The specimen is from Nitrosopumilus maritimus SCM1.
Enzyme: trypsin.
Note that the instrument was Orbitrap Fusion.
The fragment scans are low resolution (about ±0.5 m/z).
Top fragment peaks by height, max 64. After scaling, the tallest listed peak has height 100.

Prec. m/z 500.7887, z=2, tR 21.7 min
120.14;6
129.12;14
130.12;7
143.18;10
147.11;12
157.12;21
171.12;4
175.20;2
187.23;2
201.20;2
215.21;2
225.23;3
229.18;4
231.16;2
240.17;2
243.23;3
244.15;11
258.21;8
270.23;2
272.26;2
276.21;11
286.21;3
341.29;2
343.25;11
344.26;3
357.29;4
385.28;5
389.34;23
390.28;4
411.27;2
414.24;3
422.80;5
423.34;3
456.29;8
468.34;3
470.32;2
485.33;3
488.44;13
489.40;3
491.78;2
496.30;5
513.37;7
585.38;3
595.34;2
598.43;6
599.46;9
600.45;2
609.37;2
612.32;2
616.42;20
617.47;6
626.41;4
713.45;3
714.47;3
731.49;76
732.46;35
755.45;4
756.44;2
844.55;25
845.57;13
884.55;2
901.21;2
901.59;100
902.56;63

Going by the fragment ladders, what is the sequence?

The neutral mass calculated from the precursor m/z 500.7887 and charge 2+ is 999.563 Da.

Here is the y series, read from the C-terminus and starting from water plus a proton (19.018):
y1 147.11: +128.09 = K/Q
y2 276.21: +129.10 = E
y3 389.34: +113.13 = L/I
y4 488.44: +99.10 = V
y5 616.42: +127.98 = K/Q
y6 731.49: +115.07 = D
y7 844.55: +113.06 = L/I
y8 901.59: +57.04 = G
Last y ion to whole peptide (MH+): 98.98 = V

b-ion series, N-terminus onward, starting at 1.007 (a proton):
b? 157.12: +156.11 = a gap that fits R, or G + V (order open)
b? 270.23: +113.11 = L/I
b? 385.28: +115.05 = D
b? 513.37: +128.09 = K/Q
b? 612.32: +98.95 = V
From the last b ion up to MH+ less water: 370.24 = an unresolved gap

The matching sequence is VGIDQVLEK, which has a calculated mass of 999.560 Da. These steps cannot tell L from I or K from Q.

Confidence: very high, 99%
Fragment assignments:
- 147.11: y(1)
- 276.21: y(2)
- 389.34: y(3)
- 488.44: y(4)
- 616.42: y(5)
- 731.49: y(6)
- 844.55: y(7)
- 422.80: y(7)++
- 901.59: y(8)
- 157.12: b(2)
- 270.23: b(3)
- 385.28: b(4)
- 513.37: b(5)
- 612.32: b(6)
- 258.21: y(2)-H2O
- 470.32: y(4)-H2O
- 598.43: y(5)-H2O
- 599.46: y(5)-NH3
- 713.45: y(6)-H2O
- 714.47: y(6)-NH3
- 884.55: y(8)-NH3
- 496.30: b(5)-NH3
- 595.34: b(6)-NH3
- 485.33: a(5)
- 129.12: a(2) or y(1)-H2O
- 390.28: y(3) isotope
- 489.40: y(4) isotope
- 600.45: y(5)-NH3 isotope
- 617.47: y(5) isotope
- 732.46: y(6) isotope
- 845.57: y(7) isotope
- 902.56: y(8) isotope